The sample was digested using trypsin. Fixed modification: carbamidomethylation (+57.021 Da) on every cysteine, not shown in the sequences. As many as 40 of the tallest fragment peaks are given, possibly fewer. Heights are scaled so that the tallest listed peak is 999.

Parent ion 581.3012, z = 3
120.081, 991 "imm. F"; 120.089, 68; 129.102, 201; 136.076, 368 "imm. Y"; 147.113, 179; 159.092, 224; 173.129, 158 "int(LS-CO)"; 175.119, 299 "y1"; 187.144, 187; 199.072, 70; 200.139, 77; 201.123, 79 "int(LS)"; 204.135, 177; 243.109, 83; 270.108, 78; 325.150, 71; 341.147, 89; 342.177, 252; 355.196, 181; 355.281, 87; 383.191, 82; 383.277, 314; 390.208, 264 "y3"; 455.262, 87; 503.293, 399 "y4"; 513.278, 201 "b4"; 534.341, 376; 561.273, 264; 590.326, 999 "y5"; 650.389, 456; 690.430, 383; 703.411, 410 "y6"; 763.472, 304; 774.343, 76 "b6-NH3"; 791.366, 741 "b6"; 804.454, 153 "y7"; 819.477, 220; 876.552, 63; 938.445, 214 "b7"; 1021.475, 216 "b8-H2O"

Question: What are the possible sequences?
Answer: QRLDYDFTLSLTNR
Posterior probability: 99%

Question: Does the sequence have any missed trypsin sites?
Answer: The chain stayed uncut after R2, which makes 1.